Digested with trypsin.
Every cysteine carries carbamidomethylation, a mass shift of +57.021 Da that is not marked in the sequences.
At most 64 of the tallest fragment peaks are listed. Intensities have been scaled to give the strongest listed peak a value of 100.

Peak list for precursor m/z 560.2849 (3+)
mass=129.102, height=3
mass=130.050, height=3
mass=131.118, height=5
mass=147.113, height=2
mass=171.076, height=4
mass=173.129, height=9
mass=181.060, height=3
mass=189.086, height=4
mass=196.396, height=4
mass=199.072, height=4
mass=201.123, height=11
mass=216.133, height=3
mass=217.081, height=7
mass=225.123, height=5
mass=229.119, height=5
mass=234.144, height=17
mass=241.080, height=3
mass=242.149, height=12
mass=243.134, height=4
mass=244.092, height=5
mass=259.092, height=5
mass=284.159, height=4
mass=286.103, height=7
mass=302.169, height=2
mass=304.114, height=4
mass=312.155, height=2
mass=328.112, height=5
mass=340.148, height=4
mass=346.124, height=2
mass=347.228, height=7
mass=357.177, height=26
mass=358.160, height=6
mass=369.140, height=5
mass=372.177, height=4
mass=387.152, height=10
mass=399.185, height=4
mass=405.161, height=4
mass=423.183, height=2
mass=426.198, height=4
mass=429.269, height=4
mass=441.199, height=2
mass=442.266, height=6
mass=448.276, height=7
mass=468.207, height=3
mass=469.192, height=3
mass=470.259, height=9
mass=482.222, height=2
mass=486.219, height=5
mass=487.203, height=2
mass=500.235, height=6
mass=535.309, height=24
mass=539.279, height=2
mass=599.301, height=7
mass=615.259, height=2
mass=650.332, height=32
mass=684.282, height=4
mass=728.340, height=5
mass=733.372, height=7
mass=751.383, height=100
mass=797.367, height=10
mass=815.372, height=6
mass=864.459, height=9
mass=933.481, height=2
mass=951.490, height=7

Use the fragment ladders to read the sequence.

Precursor m/z 560.2849, charge 3+, neutral mass 1677.833 Da.

y series from the C-terminal end, starting value H2O + H+ (19.018):
y1 147.113: +128.095 = K
y2 234.144: +87.031 = S
y3 347.228: +113.084 = L/I
y4 448.276: +101.048 = T
y5 535.309: +87.033 = S
y6 650.332: +115.023 = D
y7 751.383: +101.051 = T
y8 864.459: +113.076 = L/I
y9 951.490: +87.031 = S
From the end of the y ladder to the whole peptide (MH+): 727.35 = unidentified residues

We read the b series from the N-terminus, starting from a proton (1.007):
b2 242.149: +241.142 = possibly L/I + Q (order not shown)
b3 357.177: +115.028 = D
b4 470.259: +113.082 = L/I
b5 599.301: +129.042 = E
b6 728.340: +129.039 = E
b7 815.372: +87.032 = S

That gives [241.142 Da]DLEESLTDSTLSK; these steps do not settle the rest. Read L as L or I.

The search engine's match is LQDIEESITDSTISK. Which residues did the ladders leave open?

The gap of 241.142 is LQ, calculated 241.143.
Calculated mass 1677.831 Da; observed 1677.833 Da.

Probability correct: 0.99
Assignments:
| m/z | ion |
|---|---|
| 129.10 | y1-H2O |
| 147.11 | y1 |
| 171.08 | internal ST-H2O |
| 173.13 | internal SI-CO |
| 189.09 | internal ST |
| 199.07 | internal ES-H2O |
| 201.12 | internal SI |
| 216.13 | y2-H2O |
| 217.08 | internal ES |
| 225.12 | b2-NH3 |
| 229.12 | internal DI |
| 234.14 | y2 |
| 241.08 | internal EE-H2O |
| 242.15 | b2 |
| 243.13 | internal IE |
| 244.09 | internal QD |
| 259.09 | internal EE |
| 284.16 | internal SIT-H2O |
| 286.10 | internal TDS-H2O |
| 302.17 | internal SIT |
| 304.11 | internal TDS |
| 328.11 | internal EES-H2O |
| 340.15 | b3-NH3 |
| 346.12 | internal EES |
| 347.23 | y3 |
| 357.18 | b3 |
| 358.16 | internal DIE |
| 372.18 | internal IEE |
| 405.16 | internal TDST |
| 442.27 | a4 |
| 448.28 | y4 |
| 470.26 | b4 |
| 486.22 | internal QDIE |
| 487.20 | internal DIEE |
| 535.31 | y5 |
| 599.30 | b5 |
| 650.33 | y6 |
| 728.34 | b6 |
| 733.37 | y7-H2O |
| 751.38 | y7 |
| 797.37 | b7-H2O |
| 815.37 | b7 |
| 864.46 | y8 |
| 933.48 | y9-H2O |
| 951.49 | y9 |